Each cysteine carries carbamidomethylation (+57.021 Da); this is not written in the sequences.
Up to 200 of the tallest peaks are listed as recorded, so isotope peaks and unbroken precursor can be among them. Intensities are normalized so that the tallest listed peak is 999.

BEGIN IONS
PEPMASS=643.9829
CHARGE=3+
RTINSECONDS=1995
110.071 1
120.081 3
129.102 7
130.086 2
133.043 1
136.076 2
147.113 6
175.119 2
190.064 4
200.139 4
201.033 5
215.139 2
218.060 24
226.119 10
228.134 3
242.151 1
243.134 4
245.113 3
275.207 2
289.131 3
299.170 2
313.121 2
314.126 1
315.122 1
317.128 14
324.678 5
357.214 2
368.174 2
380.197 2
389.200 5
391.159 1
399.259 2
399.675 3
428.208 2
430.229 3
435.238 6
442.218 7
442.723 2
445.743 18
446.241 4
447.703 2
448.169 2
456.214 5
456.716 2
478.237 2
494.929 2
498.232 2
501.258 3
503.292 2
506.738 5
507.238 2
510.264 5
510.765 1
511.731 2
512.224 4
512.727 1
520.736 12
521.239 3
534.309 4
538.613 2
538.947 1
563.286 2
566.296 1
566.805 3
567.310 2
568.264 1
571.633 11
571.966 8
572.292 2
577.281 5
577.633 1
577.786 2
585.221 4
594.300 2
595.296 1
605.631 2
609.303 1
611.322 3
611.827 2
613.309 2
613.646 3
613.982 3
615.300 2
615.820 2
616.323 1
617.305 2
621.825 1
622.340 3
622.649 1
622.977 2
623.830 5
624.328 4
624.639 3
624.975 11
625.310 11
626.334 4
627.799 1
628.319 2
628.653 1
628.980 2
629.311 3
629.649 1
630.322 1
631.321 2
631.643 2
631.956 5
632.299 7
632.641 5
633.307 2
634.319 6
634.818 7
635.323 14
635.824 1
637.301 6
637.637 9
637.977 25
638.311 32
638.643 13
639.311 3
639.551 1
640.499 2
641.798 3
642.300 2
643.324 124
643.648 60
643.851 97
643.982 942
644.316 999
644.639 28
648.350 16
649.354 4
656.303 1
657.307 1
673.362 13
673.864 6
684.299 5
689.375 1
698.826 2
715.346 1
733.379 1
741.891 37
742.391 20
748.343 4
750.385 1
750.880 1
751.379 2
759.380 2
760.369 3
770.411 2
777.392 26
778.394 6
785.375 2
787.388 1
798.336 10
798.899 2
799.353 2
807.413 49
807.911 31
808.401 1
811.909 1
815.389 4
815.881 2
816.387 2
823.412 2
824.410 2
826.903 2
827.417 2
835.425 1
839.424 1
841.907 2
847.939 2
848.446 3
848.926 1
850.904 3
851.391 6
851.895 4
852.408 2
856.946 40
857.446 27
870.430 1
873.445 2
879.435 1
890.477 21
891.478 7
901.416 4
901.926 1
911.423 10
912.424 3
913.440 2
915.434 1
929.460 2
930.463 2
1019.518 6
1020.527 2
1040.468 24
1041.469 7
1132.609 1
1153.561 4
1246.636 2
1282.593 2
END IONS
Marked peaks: 147.113: y1; 275.207: y2; 435.238: y3; 534.309: y4; 648.350: y5; 324.678: y5^2; 777.392: y6; 389.200: y6^2; 890.477: y7; 445.743: y7^2; 1019.518: y8; 510.264: y8^2; 1132.609: y9; 566.805: y9^2; 1246.636: y10; 623.830: y10^2; 673.362: y11^2; 741.891: y12^2; 807.413: y13^2; 538.613: y13^3; 856.946: y14^2; 571.633: y14^3; 624.975: y15^3; 218.060: b2; 317.128: b3; 448.169: b4; 684.299: b6; 798.336: b7; 399.675: b7^2; 911.423: b8; 456.214: b8^2; 1040.468: b9; 520.736: b9^2; 1153.561: b10; 577.281: b10^2; 1282.593: b11; 641.798: b11^2; 698.826: b12^2; 129.102: y1-H2O; 130.086: y1-NH3; 631.321: y5-NH3; 759.380: y6-H2O; 760.369: y6-NH3; 380.197: y6-H2O^2; 873.445: y7-NH3; 501.258: y8-H2O^2; 733.379: y12-NH3^2; 798.899: y13-NH3^2; 847.939: y14-H2O^2; 391.159: b7-NH3^2; 447.703: b8-NH3^2; 511.731: b9-H2O^2; 512.224: b9-NH3^2; 190.064: a2; 289.131: a3; 656.303: a6; 637.977: precursor-H2O^3; 643.982: precursor^3; 200.139: internal NL-CO; 215.139: internal LE-CO; 228.134: internal NL; 243.134: internal LE; 368.174: internal VMH; 110.071: H immonium; 133.043: C(cam) immonium; 446.241: y7^2+i; 456.716: b8^2+i; 510.765: y8^2+i; 512.727: b9-NH3^2+i; 521.239: b9^2+i; 538.947: y13^3+i; 567.310: y9^2+i; 571.966: y14^3+i; 577.786: b10^2+i; 624.328: y10^2+i; 625.310: y15^3+i; 638.311: precursor-H2O^3+i; 638.643: precursor-H2O^3+2i; 642.300: b11^2+i; 644.316: precursor^3+i; 649.354: y5+i; 673.864: y11^2+i; 742.391: y12^2+i; 778.394: y6+i; 807.911: y13^2+i; 857.446: y14^2+i; 891.478: y7+i; 912.424: b8+i; 1020.527: y8+i; 1041.469: b9+i
Leading candidate: GCVMHVNLEIENVCKK (very strong, 99%)
Modifications: only the fixed ones | Formula: C80H136N24O25S3

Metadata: Experimental condition: run type: standard. The method of fragmentation was HCD. Sample: chemically synthesised peptides.